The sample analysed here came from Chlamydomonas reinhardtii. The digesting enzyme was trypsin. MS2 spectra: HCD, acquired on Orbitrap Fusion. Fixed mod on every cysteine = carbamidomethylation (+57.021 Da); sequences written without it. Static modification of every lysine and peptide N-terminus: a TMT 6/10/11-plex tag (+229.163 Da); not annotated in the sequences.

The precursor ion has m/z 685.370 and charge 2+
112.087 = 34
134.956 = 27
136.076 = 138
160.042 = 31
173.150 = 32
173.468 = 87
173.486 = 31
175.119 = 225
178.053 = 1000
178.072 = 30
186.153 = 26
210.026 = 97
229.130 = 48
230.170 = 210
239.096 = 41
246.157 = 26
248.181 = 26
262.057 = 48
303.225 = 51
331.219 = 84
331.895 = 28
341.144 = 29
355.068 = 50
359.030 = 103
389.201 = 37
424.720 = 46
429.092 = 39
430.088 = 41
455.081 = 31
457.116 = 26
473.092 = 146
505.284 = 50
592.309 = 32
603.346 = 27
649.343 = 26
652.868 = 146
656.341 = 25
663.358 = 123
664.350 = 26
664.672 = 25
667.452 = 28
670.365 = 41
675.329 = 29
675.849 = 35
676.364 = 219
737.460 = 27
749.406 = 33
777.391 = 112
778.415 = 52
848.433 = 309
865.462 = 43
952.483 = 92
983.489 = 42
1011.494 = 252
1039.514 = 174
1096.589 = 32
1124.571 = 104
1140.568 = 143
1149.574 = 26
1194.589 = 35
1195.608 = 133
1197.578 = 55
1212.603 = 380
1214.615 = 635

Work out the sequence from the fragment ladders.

The 2+ precursor at m/z 685.370 corresponds to a neutral mass of 1368.725 Da.

y-ion ladder, read starting at the C-terminus, from H2O plus a proton (19.018):
y1 175.119: +156.101 = R
y2 246.157: +71.038 = A
y 778.415: +532.258 = unidentified residues
y 865.462: +87.047 = S
y 952.483: +87.021 = S
y 1039.514: +87.031 = S
Between the last y ion and the whole peptide (MH+): 330.22 = T with the terminal +229.16

In the b series, reading runs from the N-terminus and begins at a proton (1.007):
b1 331.219: +330.212 = T with the terminal +229.16
b3 505.284: +174.065 = a gap consistent with S + S
b4 592.309: +87.025 = S
b5 649.343: +57.034 = G
b6 777.391: +128.048 = Q
b7 848.433: +71.042 = A
b8 1011.494: +163.061 = Y
b9 1124.571: +113.077 = L/I
b10 1195.608: +71.037 = A
Delta (MH+ - H2O - last b): 156.11 = R

The matching peptide is TSSSGQAYIAR; 1368.720 Da is its calculated mass. The steps do not tell L from I, so the letters chosen there are not shown by the ladders.

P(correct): 0.99
Ion assignments: imm. R-NH3 112.087; imm. Y 136.076; y1 175.119; y2-NH3 229.130; intact tag 230.170; y2 246.157; a1 303.225; b1 331.219; y8-NH3++ 424.720; b3 505.284; b4 592.309; b5 649.343; precursor-H2O++ 676.364; b6 777.391; y7 778.415; b7 848.433; y8 865.462; y9 952.483; b8 1011.494; y10 1039.514; a9 1096.589; b9 1124.571; b10 1195.608